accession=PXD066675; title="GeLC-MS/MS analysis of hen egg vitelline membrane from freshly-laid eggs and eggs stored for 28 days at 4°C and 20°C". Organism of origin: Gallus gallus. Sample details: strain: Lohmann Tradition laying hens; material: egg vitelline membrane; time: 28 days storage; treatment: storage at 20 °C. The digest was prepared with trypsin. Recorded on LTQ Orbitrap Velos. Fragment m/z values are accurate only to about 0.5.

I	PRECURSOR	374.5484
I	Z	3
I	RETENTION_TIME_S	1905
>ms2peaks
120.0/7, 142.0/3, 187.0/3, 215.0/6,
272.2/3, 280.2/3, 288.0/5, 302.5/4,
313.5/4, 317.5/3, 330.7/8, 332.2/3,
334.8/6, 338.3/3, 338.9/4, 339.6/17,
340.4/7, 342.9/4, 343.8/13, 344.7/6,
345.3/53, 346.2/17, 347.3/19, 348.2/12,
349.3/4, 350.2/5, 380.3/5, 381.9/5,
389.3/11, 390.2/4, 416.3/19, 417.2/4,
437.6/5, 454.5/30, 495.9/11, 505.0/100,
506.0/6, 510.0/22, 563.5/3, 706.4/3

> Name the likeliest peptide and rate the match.
ITKTDFAGLR
How sure: very high
Lower-ranked matches: none found

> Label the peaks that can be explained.
immonium F at 120.0; a2 at 187.0; b2 at 215.0; b5++ at 280.2; y2 at 288.0; y6-H2O++ at 330.7; y6++ at 339.6; y3 at 345.3; b7++ at 389.3; y4 at 416.3; y4 13C at 417.2; y8++ at 454.5; y9-H2O++ at 495.9; y9++ at 505.0; y5 at 563.5; b6 at 706.4

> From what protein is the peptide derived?
Slit homolog 2 protein (SLIT2, A0A8V0Y6V4), residues 69 to 78; number of other genes with the same peptide: 1.

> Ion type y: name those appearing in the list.
y2, y3, y4, y5, y6, y8 and y9.